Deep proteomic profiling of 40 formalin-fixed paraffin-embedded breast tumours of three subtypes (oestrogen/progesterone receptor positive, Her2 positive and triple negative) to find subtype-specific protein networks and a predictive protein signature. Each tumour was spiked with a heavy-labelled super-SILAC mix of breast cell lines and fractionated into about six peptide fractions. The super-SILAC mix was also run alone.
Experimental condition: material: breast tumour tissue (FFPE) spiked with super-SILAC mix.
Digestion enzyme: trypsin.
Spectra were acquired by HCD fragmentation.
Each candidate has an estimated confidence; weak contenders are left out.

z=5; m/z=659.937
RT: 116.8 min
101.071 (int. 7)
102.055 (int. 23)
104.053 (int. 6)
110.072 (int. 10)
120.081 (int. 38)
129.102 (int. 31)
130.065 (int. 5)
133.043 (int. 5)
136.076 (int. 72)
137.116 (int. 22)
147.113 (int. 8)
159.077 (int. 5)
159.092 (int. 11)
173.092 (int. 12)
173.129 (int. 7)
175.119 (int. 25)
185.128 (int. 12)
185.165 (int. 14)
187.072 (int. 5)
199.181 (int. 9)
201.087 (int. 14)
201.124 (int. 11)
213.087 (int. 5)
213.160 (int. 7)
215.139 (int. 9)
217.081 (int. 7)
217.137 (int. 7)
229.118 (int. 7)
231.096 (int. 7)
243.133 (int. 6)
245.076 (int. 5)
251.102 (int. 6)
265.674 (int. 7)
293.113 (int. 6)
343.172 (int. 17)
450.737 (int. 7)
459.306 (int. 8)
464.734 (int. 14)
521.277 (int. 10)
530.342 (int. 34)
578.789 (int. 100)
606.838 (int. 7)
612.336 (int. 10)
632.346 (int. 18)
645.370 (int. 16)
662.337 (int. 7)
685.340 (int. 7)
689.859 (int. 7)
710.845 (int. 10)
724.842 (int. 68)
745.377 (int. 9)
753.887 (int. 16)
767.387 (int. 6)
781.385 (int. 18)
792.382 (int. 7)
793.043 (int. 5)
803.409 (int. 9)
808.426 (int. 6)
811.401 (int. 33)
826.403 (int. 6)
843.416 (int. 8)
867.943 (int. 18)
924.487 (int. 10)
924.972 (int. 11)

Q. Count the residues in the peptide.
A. A total of 29 residues.

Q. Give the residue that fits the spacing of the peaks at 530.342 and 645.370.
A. Spacing 115.028 -> aspartate (D), residue mass 115.027.

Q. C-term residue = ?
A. R, arginine.

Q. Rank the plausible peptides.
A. GRRAEDGSVIDYELIDQDARDLYDAGVKR
Confidence: 0.99

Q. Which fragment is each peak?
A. immonium Q at 101.071, immonium E at 102.055, immonium Y at 136.076, int. DA-28 at 159.077, int. AE-28 at 173.092, y1 at 175.119, int. VI-28 at 185.165, int. DA at 187.072, int. AE at 201.087, int. VI at 213.160, int. EL-28 at 215.139, int. ED-28 at 217.081, b6^3+ at 229.118, int. EL at 243.133, int. ED at 245.076, y5^2+ at 265.674, int. YE at 293.113, b6^2+ at 343.172, y4 at 459.306, b9^2+ at 464.734, b10^2+ at 521.277, y5 at 530.342, b11^2+ at 578.789, y11^2+ at 632.346, y6 at 645.370, b6 at 685.340, y12^2+ at 689.859, b13^2+ at 724.842, y13-17^2+ at 745.377, y13^2+ at 753.887, b14^2+ at 781.385, b21^3+ at 792.382, y7 at 808.426, y14^2+ at 811.401, y15^2+ at 867.943, y16^2+ at 924.487

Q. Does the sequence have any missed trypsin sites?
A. Yes, 4: after R2, R3, R20 and K28.

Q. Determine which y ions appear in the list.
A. y1, y4, y5, y6, y7, y11, y12, y13, y14, y15 and y16.

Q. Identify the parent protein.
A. Annexin A2 (ANXA2, P07355), residues 177 to 205.

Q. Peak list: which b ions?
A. b6, b9, b10, b11, b13, b14 and b21.